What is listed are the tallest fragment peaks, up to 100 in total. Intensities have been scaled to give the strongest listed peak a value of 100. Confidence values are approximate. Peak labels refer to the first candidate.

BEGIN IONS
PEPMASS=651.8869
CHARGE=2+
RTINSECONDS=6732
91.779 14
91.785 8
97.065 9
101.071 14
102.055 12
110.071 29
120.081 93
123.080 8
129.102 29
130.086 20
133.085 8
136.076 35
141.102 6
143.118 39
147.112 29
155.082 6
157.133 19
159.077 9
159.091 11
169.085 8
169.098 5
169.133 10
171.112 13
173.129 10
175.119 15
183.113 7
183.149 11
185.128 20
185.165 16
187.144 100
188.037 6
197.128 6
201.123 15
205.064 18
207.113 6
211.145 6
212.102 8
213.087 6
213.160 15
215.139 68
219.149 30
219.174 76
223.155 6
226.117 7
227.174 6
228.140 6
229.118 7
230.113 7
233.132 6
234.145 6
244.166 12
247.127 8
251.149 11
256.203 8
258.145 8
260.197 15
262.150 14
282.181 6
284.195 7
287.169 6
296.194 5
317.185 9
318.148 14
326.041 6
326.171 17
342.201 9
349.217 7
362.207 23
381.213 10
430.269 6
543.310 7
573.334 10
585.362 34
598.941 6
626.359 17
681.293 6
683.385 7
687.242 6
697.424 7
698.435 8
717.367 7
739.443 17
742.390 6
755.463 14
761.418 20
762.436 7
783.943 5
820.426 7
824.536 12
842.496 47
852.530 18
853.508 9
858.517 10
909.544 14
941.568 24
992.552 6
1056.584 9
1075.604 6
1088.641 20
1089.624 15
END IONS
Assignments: 120.081: Imm-F, 129.102: y1-H2O, 130.086: y1-NH3, 147.112: y1, 187.144: a2, 197.128: b2-H2O, 215.139: b2, 258.145: SGL internal, 260.197: y2, 326.171: PLD internal, 342.201: LDI internal, 362.207: b3, 585.362: y5, 698.435: y6, 755.463: y7, 842.496: y8, 941.568: y9, 1088.641: y10
Putative IDs:
#1 TLFVSGLPLDIK [almost certain, 99%]
Mods: none
Elemental formula: C62H103N13O17
Calculated mass: 1301.7595 Da
Mass error: -0.2 ppm
Matched intensity: 37%
Cleavages seen: 8 of 11
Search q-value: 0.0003
Protein match: RNA-binding protein with multiple splicing (Rbpms, Q9WVB0)
Residues the ladder does not order: T1-L2, P8-D10

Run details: The sample under study is from Mus musculus. Sample conditions: material: retina; genotype: Pde6b rd10 homozygous; health: retinitis pigmentosa model; time: postnatal day 38; setting: dark rearing to postnatal day 28, then cyclic light rearing for 9 days; sex: female. Proteolysis: trypsin. Instrument used: Q Exactive. Fragmentation used: HCD.